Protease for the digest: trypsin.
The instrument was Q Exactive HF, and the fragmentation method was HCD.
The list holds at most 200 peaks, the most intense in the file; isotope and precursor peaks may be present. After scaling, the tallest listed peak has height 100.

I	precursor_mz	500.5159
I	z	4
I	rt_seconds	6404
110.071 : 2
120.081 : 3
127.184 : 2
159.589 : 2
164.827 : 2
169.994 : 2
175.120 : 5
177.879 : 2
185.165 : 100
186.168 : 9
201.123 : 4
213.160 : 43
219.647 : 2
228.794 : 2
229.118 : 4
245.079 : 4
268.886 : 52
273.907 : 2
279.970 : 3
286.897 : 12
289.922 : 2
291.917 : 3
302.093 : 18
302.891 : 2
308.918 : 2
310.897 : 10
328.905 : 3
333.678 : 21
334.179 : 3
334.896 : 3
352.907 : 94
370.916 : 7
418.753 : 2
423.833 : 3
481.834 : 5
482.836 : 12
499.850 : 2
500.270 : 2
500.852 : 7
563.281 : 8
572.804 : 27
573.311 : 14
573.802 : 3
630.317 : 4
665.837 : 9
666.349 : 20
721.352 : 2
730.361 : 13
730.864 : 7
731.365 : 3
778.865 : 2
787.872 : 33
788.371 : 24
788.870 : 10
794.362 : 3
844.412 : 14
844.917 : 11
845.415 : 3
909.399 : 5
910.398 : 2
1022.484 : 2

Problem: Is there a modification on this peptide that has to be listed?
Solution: No, there is none to report.

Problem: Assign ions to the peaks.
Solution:
ion	m/z
y1 +R	175.120
y5	666.349
y5(2+)	333.678
y9(2+)	572.804
y10(2+) +D	630.317
y11(2+) +A	665.837
y12(2+) +E	730.361
y13(2+) +D	787.872
y14(2+) +L	844.412
y14(3+)	563.281
b2 +VL	213.160
y12-H2O(2+)	721.352
y13-H2O(2+)	778.865
a2	185.165
int LD-CO	201.123
int LD	229.118
int DE	245.079
imm(H)	110.071
imm(F)	120.081
a2 iso1	186.168
y5(2+) iso1	334.179
y9(2+) iso1	573.311
y12(2+) iso1	730.864
y12(2+) iso2	731.365
y13(2+) iso1	788.371
y13(2+) iso2	788.870
y14(2+) iso1	844.917
y14(2+) iso2	845.415

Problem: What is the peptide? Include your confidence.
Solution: VLVLDEADHLLDMGFRR
Conf.: high, 99%

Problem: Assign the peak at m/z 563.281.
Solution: That peak, m/z 563.281, is y14(3+): the last 14 residues (LDEADHLLDMGFRR), charge 3+.